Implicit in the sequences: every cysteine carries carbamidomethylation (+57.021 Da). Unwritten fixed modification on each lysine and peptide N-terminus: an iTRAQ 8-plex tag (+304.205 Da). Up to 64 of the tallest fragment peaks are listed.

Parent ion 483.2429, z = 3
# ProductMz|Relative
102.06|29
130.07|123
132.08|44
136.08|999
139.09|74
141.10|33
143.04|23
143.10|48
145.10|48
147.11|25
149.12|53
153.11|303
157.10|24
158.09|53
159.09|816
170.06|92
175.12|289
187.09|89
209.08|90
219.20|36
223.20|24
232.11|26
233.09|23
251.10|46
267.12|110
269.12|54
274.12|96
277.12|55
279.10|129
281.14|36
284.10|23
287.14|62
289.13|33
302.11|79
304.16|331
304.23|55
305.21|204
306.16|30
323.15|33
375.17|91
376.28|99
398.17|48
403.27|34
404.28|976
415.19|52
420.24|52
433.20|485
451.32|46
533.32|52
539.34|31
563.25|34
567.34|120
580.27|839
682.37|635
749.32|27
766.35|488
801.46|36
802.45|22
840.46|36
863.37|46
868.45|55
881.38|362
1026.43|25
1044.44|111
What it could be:
1. VYDWFEER, 99%
PTMs: only the fixed ones
Chemical formula: C61[13C]7H94N15[15N]O19
Monoisotopic mass: 1446.7086 Da
Cleavages seen: 7 of 7
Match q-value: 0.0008
Protein's organism: Phaeodactylum tricornutum
Precursor neutral mass: 1446.707 Da
Residues the ladder does not order: none
What each peak is:
136.08	imm Y
404.28	b1
580.27	y4
159.09	imm W
682.37	b3
766.35	y5
433.20	y3
881.38	y6
304.16	y2
175.12	y1
279.10	internal YD
567.34	b2
1044.44	y7
376.28	a1
274.12	internal DW-CO
375.17	y5-NH3++
302.11	internal DW
287.14	y2-NH3
277.12	internal FE
868.45	b4
158.09	y1-NH3
415.19	y3-H2O
251.10	internal YD-CO
863.37	y6-H2O
840.46	a4
563.25	y4-NH3
102.06	imm E
749.32	y5-NH3
1026.43	y7-H2O

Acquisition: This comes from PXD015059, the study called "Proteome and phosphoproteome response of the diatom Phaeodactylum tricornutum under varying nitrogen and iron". The sample originates from Phaeodactylum tricornutum. Recorded for this sample: material: cells. The protein sample was treated with trypsin for digestion. The measurements were made on LTQ Orbitrap Velos.